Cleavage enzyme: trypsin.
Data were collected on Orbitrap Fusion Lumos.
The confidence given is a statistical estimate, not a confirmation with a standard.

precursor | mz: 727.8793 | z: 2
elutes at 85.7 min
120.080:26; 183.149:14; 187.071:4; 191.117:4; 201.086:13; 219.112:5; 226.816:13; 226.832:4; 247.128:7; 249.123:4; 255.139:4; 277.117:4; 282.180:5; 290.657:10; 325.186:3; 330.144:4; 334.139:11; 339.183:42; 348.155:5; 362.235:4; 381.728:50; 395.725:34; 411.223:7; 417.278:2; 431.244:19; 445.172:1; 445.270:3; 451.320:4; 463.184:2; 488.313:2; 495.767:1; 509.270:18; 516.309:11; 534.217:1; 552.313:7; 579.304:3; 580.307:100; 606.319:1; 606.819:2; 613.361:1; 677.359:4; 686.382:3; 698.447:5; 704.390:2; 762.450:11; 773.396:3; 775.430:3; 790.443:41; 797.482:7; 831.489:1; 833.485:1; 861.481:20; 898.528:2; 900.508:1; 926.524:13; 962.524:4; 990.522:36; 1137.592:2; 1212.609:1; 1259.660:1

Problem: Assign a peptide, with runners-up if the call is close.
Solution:
  (tmtpro)-GM(ox)APIAEFADL	0.99

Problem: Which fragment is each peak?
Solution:
* 247.13 = y2 +DL
* 362.24 = b1 +(tmtpro)-G
* 509.27 = b2 +M(ox)
* 580.31 = b3 +A
* 677.36 = b4 +P
* 790.44 = b5 +I
* 861.48 = b6 +A
* 990.52 = b7 +E
* 1137.59 = b8 +F
* 445.27 = b2-CH4SO
* 516.31 = b3-CH4SO
* 613.36 = b4-CH4SO
* 797.48 = b6-CH4SO
* 926.52 = b7-CH4SO
* 1259.66 = b10-CH4SO
* 552.31 = a3
* 762.45 = a5
* 833.49 = a6
* 962.52 = a7
* 187.07 = internal AD
* 191.12 = internal FA-CO
* 201.09 = internal AE
* 219.11 = internal FA
* 249.12 = internal EF-CO
* 277.12 = internal EF
* 282.18 = internal API
* 330.14 = internal AEF-H2O
* 334.14 = internal FAD
* 348.16 = internal AEF
* 411.22 = internal PIAE
* 463.18 = internal EFAD
* 120.08 = imm F

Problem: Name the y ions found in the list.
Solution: y2.

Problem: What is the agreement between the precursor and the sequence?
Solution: From the calculated m/z, 727.8797, an error of -0.5 ppm follows.

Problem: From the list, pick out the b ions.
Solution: b1, b2, b3, b4, b5, b6, b7 and b8.

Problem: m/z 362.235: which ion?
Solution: The peak at m/z 362.235 belongs to b1, i.e. the first residue (G), charge 1+.